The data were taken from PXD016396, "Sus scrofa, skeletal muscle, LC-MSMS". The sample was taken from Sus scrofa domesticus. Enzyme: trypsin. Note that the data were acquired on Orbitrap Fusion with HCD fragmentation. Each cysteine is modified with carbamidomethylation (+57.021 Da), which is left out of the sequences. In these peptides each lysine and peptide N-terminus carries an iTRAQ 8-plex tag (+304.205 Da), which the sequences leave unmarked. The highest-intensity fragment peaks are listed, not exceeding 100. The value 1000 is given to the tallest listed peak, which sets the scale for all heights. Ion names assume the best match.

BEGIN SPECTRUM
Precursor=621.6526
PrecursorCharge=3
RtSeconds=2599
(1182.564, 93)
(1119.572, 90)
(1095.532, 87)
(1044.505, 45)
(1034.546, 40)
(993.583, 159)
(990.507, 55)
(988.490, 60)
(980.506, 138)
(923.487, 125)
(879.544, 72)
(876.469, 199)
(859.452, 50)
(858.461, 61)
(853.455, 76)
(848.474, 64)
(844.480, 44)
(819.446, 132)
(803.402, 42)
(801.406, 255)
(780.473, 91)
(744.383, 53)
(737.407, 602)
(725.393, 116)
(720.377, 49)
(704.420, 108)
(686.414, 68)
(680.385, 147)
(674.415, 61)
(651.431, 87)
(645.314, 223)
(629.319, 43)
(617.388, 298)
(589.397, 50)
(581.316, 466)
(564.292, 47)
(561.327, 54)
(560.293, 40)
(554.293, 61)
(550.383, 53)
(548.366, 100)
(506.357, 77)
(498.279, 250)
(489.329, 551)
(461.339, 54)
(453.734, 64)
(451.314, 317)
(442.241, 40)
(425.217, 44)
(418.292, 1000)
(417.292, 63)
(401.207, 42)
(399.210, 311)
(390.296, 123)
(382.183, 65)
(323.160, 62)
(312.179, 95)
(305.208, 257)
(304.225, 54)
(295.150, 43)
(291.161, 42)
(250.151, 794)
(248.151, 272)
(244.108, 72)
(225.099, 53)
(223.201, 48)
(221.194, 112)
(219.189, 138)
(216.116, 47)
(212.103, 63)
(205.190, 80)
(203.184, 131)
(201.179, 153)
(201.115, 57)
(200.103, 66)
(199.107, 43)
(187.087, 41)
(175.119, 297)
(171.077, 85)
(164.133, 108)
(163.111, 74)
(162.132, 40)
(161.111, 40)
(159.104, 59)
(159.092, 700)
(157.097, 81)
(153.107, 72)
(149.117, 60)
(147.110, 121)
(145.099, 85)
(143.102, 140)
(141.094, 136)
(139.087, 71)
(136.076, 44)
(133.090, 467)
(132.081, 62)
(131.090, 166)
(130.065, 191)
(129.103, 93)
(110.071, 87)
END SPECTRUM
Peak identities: 175.119 is y_1, 312.179 is y_2, 399.210 is y_3, 498.279 is y_4, 645.314 is y_5, 323.160 is y_5(2+), 744.383 is y_6, 801.406 is y_7, 401.207 is y_7(2+), 1044.505 is y_9, 418.292 is b_1, 489.329 is b_2, 617.388 is b_3, 704.420 is b_4, 819.446 is b_5, 876.469 is b_6, 1119.572 is b_8, 295.150 is y_2-17, 382.183 is y_3-17, 581.316 is y_5-64, 291.161 is y_5-64(2+), 680.385 is y_6-64, 737.407 is y_7-64, 923.487 is y_8-64, 980.506 is y_9-64, 1095.532 is y_10-64, 1182.564 is y_11-64, 686.414 is b_4-18, 858.461 is b_6-18, 859.452 is b_6-17, 390.296 is a_1, 461.339 is a_2, 589.397 is a_3, 848.474 is a_6, 110.071 is immonium H, 159.092 is immonium W
Proposed peptide: LAQSN[Deamidated]GWGVM[Oxidation]VSHR
Chance of being right: 0.99
PTMs: deamidation on N5 and oxidation on M10
Chemical formula: C73[13C]7H127N24[15N]O24S
Monoisotopic mass: 1861.9412 Da
Explained intensity: 52%
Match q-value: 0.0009
Neutral mass: 1861.936 Da